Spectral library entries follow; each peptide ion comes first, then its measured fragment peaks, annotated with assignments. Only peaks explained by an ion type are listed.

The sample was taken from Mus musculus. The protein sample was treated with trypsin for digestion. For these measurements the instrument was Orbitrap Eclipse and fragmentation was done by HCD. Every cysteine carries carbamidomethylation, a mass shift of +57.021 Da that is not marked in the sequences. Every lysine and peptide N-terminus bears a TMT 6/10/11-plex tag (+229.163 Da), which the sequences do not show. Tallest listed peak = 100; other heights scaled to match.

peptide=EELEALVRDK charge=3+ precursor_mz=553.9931
230.1701	100	whole tag
331.2180	14	a(1)
359.2129	26	b(1)
376.2759	58	y(1)
460.2606	13	a(2)
465.8005	50	y(6)^2+
488.2556	52	b(2)
491.3029	47	y(2)
573.3417	10	a(3)
585.3405	8	b(8)^2+
586.8639	20	y(8)^2+
601.3397	43	b(3)
630.3775	48	y(3)-NH3
642.8536	14	b(9)^2+
651.3850	21	y(9)^2+
702.3867	15	a(4)
729.4459	37	y(4)-NH3
730.3823	96	b(4)
773.4238	9	a(5)
801.4193	95	b(5)
842.5298	11	y(5)-NH3
913.5669	8	y(6)-NH3
914.5031	34	b(6)
1059.6360	8	y(7)
Reliability: very strong, 99%

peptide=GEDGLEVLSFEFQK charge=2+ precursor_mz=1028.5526
120.0807	11	imm. F
230.1699	100	whole tag
287.1915	5	b(1)
376.2754	31	y(1)
416.2338	5	b(2)
504.3334	4	y(2)
531.2604	16	b(3)
588.2804	5	b(4)
651.4018	5	y(3)
673.3708	6	a(5)
701.3657	5	b(5)
830.4078	11	b(6)
831.4107	12	b(6) iso1
929.4749	5	b(7)
930.4782	6	b(7) iso1
Reliability: very strong, 99%

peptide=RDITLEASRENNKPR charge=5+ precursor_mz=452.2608
158.0924	15	y(1)-NH3
175.1188	43	y(1)
193.6391	10	b(1)^2+
230.1700	100	whole tag
251.1525	41	b(2)^2+
255.1450	20	y(2)-NH3
272.1715	23	y(2)
358.2186	14	b(4)^2+
414.7604	13	b(5)^2+
429.2611	11	y(5)^2+
434.2474	11	y(9)^3+
479.2811	27	b(6)^2+
484.2713	40	b(2)-NH3
493.7823	10	y(6)^2+
501.2968	11	b(2)
548.6383	10	y(12)^3+
597.3549	12	b(3)-NH3
706.8757	10	y(10)-NH3^2+
Reliability: very strong, 99%

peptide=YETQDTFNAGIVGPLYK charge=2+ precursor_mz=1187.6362
120.0807	8	imm. F
136.0756	6	imm. Y
155.0814	4	int. GP
183.1488	4	int. PL-CO
211.1438	4	int. PL
230.1698	100	whole tag
365.2379	11	a(1)
376.2751	34	y(1)
393.2328	15	b(1)
494.2802	9	a(2)
522.2748	19	b(2)
539.3375	14	y(2)
595.3275	3	a(3)
623.3216	9	b(3)
723.3840	3	a(4)
749.4730	8	y(4)
751.3797	5	b(4)
806.4944	13	y(5)
866.4059	24	b(5)
967.4540	7	b(6)
1114.5197	3	b(7)
1115.5227	4	b(7) iso1
1228.5623	4	b(8)
1356.6179	4	b(10)
1357.6241	6	b(10) iso1
Reliability: very strong, 99%